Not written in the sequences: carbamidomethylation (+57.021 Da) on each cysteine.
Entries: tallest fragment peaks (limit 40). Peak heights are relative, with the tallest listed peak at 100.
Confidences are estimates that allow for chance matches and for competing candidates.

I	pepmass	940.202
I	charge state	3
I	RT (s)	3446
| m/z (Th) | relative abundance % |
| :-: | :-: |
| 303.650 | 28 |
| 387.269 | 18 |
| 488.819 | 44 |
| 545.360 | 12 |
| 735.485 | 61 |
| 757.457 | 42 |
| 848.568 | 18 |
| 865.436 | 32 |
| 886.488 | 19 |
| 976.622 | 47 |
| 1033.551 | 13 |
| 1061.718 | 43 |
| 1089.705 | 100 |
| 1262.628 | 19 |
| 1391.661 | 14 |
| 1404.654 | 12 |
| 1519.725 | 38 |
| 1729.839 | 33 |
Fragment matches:
b10: 1089.705
b7: 735.485
b9: 976.622
b9 2+: 488.819
a10: 1061.718
y7: 757.457
y14: 1519.725
y16: 1729.839
y16 2+: 865.436
y11: 1262.628
y8: 886.488
b8: 848.568
y3: 387.269
y12: 1391.661
y9: 1033.551
b10 2+: 545.360
Possible identities: {"LGVRPLVIQLPIGAENDFEGVVDLVR": "fairly high"}
PTMs: none; Bonds covered: 11 of 25; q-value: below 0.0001; Protein: Elongation factor G (fusA, A0A9R0NRC4); Residues: 157-182; Species: Amycolatopsis mediterranei; Observed mass: 2817.584 Da

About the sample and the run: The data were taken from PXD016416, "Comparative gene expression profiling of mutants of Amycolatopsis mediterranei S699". organism=Amycolatopsis mediterranei S699. Sample details: material: cells. The protein sample was treated with trypsin for digestion. Analysis was carried out on Q Exactive.